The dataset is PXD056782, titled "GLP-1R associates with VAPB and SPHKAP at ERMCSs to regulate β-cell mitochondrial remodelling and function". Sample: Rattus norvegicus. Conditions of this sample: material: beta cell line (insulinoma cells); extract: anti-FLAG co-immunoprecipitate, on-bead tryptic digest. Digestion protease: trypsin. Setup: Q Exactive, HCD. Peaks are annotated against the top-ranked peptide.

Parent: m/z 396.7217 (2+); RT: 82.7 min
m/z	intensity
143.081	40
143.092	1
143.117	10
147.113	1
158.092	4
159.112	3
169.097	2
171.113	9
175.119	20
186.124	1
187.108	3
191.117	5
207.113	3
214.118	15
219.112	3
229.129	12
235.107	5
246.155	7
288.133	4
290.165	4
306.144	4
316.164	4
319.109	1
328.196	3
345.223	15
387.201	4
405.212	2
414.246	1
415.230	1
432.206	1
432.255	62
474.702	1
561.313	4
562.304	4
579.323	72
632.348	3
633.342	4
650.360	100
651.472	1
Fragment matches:
- y1, 175.119
- y2, 246.155
- y3, 345.223
- y4, 432.255
- y5, 579.323
- y5++, 290.165
- y6, 650.360
- b1, 143.081
- b2, 214.118
- y1-NH3, 158.092
- y2-NH3, 229.129
- y3-NH3, 328.196
- y4-H2O, 414.246
- y4-NH3, 415.230
- y5-H2O, 561.313
- y6-H2O, 632.348
- a2, 186.124
- internal VA-CO, 143.117
- internal SV-CO, 159.112
- internal SV-H2O, 169.097
- internal VA, 171.113
- internal SV, 187.108
- internal AF-CO, 191.117
- internal FS-CO, 207.113
- internal AF, 219.112
- internal FS, 235.107
- internal AFS-H2O, 288.133
- internal AFS, 306.144
- internal AFSV, 405.212
Rank 1: (carb)-VAFSVAR (fairly confident)
Modified residues: carbamylation on the N-terminus
Molecular formula: C35H57N11O10
Precursor mass error: -0.2 ppm
Intensity explained: 95%
Bond coverage: 6 of 6
Precursor neutral mass: 791.429 Da
Residues the ladder does not order: none